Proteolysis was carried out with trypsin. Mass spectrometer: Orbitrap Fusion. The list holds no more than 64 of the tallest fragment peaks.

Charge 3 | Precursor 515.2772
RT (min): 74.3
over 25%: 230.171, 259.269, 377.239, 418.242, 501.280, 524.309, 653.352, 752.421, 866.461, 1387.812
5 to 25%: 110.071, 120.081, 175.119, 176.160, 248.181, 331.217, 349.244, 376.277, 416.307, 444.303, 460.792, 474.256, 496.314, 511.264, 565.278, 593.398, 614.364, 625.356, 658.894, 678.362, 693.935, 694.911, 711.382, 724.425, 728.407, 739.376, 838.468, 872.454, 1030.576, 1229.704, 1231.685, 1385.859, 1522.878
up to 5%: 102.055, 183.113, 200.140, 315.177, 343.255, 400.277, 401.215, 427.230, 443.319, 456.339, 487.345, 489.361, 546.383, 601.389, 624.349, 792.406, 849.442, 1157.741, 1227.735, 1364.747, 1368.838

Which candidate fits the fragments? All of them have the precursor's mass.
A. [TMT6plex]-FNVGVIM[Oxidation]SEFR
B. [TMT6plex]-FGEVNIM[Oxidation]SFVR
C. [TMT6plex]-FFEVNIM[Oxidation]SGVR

C
Matched b and y ions: 2 for A, 2 for B and 10 for C.

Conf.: 99%
Matched peaks: [(653.352, "b_3"), (230.171, "intact tag"), (501.280, "y_5-CH4SO"), (524.309, "b_2"), (418.242, "y_4"), (866.461, "b_5"), (377.239, "b_1"), (752.421, "b_4"), (625.356, "a_3"), (565.278, "y_5"), (728.407, "y_7-CH4SO"), (614.364, "y_6-CH4SO"), (175.119, "y_1"), (120.081, "imm F"), (496.314, "a_2"), (349.244, "a_1"), (678.362, "y_6"), (724.425, "a_4"), (838.468, "a_5"), (102.055, "imm E"), (849.442, "b_5-NH3"), (401.215, "y_4-NH3"), (792.406, "y_7")]